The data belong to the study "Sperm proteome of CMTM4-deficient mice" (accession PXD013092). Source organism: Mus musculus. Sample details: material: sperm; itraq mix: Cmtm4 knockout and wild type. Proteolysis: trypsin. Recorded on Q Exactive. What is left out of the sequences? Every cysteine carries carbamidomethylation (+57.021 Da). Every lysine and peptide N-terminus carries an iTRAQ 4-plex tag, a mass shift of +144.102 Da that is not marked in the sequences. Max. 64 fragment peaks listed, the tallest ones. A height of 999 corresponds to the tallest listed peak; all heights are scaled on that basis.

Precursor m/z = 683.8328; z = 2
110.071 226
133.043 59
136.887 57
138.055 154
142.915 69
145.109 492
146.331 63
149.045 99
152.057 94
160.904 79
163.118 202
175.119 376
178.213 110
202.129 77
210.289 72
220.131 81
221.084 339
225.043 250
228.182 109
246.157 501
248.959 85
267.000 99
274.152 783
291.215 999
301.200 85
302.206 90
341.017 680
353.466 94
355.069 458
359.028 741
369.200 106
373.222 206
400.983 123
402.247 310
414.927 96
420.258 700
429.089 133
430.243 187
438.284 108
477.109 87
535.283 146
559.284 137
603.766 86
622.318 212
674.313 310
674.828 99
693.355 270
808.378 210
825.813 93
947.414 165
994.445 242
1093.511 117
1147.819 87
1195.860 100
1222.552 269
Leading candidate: EVGEDASDEK
Match confidence: high, 99%
Molecular formula: C50[13C]6H91N13[15N]2O24
Theoretical neutral mass: 1365.6503 Da
Share of listed intensity explained: 50%
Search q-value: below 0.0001
Protein: Citrate synthase (Csl, Q80X68)
Residues: 318-327
Protein's organism: Mus musculus
Order not shown by the fragments: none
Annotated peaks: 145.11 = cleaved tag; 246.16 = a1; 274.15 = b1; 291.22 = y1; 373.22 = b2; 402.25 = a3; 420.26 = y2; 430.24 = b3; 535.28 = y3; 559.28 = b4; 622.32 = y4; 674.31 = b5; 674.83 = precursor-H2O++; 693.36 = y5; 808.38 = y6; 947.41 = b8; 994.45 = y8; 1093.51 = y9